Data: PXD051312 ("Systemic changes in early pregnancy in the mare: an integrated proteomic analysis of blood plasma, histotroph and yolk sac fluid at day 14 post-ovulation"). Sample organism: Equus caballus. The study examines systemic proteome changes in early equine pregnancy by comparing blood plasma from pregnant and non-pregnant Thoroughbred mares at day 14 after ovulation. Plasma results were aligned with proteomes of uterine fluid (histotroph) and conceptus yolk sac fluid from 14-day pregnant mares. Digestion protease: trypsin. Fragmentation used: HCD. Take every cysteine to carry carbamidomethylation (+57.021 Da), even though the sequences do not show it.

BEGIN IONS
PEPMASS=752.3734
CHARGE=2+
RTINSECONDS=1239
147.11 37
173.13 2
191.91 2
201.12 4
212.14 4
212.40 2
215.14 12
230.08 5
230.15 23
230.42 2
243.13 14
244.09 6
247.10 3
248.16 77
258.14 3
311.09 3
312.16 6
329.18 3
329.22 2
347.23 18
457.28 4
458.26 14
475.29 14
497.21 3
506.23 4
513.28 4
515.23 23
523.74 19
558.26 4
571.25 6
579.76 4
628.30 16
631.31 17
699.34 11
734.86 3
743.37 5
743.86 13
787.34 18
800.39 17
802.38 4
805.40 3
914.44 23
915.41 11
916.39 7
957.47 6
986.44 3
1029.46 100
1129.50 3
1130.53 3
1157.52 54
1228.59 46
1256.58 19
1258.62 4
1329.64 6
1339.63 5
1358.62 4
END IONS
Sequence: IENRDATNDQVTK
How sure: confident, 99%
Could also be: none found
PTMs: none; Molecular formula: C60H102N20O25; Calculated monoisotopic mass: 1502.7325 Da; Error: -0.2 ppm; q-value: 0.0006; Cleavage: one end was not made by the enzyme
Fragment ions: 147.11: y1 | 173.13: VT-CO internal | 201.12: VT internal | 215.14: a2 | 230.08: ND internal | 230.15: y2-H2O | 243.13: b2 | 244.09: EN internal | 248.16: y2 | 329.18: a3 | 329.22: y3-H2O | 347.23: y3 | 457.28: y4-H2O | 458.26: y4-NH3 | 475.29: y4 | 506.23: b9-H2O²⁺ | 513.28: b4 | 515.23: b9²⁺ | 628.30: b5 | 631.31: y11²⁺ | 699.34: b6 | 743.37: precursor-H2O²⁺ | 743.86: precursor-NH3²⁺ | 800.39: b7 | 805.40: y7 | 914.44: b8 | 1029.46: b9 | 1157.52: b10 | 1228.59: a11 | 1256.58: b11 | 1339.63: b12-H2O